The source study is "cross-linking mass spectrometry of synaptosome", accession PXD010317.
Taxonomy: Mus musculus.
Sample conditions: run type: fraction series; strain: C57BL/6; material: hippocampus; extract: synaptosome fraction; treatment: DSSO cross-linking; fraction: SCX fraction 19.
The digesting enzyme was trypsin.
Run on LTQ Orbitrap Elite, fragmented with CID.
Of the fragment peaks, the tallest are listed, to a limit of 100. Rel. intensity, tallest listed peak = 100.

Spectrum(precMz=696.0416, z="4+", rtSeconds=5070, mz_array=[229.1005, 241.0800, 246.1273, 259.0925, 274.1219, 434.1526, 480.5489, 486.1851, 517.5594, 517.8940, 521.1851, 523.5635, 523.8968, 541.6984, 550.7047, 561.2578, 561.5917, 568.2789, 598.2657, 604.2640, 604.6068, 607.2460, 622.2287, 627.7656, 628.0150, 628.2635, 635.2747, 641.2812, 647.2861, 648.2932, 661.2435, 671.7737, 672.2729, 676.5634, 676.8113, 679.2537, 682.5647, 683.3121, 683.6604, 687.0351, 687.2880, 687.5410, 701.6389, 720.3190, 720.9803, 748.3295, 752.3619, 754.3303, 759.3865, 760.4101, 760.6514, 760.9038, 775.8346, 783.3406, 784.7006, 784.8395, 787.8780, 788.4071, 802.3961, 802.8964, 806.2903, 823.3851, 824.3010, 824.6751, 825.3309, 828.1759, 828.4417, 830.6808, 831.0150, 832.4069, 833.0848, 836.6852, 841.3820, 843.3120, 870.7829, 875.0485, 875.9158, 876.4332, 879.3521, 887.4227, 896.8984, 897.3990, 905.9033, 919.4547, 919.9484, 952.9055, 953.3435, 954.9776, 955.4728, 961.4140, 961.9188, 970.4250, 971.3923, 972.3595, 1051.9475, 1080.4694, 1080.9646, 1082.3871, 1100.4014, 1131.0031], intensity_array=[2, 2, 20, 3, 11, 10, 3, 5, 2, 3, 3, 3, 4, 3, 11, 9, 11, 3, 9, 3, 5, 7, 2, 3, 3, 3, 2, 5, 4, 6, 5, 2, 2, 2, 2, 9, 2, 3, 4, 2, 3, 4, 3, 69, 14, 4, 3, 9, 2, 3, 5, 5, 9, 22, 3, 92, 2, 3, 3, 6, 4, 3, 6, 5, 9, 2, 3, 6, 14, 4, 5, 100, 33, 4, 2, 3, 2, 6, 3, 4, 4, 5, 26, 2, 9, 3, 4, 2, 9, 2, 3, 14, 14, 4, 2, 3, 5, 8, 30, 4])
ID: C[Carbamidomethyl]IC[Carbamidomethyl]STGYEEIEGSC[Carbamidomethyl]HAC[Carbamidomethyl]RPGFYK, 99%
Chemical formula: C116H173N33O39S4
Theoretical neutral mass: 2780.1451 Da
Error: -2.8 ppm
Matched intensity: 68%
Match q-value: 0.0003
Taxon: Mus musculus
Observed mass: 2780.137 Da
Annotation: [(241.0800, "internal EE-18"), (246.1273, "a2"), (259.0925, "internal EE"), (274.1219, "b2"), (434.1526, "b3"), (480.5489, "y12^3+"), (521.1851, "b4"), (523.5635, "y13^3+"), (523.8968, "y13^3+ isotope"), (561.2578, "y14^3+"), (561.5917, "y14^3+ isotope"), (568.2789, "y9^2+"), (622.2287, "b5"), (627.7656, "y21^4+"), (628.0150, "y21^4+ isotope"), (628.2635, "y21^4+ 2nd isotope"), (647.2861, "y16^3+"), (648.2932, "y10^2+"), (661.2435, "b6-18"), (679.2537, "b6"), (701.6389, "y17^3+"), (720.3190, "y12^2+"), (754.3303, "y19^3+"), (775.8346, "y13-18^2+"), (783.3406, "y20^3+"), (784.8395, "y13^2+"), (824.3010, "b7-18"), (836.6852, "y21^3+"), (841.3820, "y14^2+"), (896.8984, "y15-18^2+"), (897.3990, "y15-17^2+"), (905.9033, "y15^2+"), (953.3435, "b8-18"), (961.4140, "y16-18^2+"), (961.9188, "y16-17^2+"), (970.4250, "y16^2+"), (1051.9475, "y17^2+"), (1080.4694, "y18^2+"), (1080.9646, "y18^2+ isotope"), (1082.3871, "b9-18"), (1100.4014, "b9")]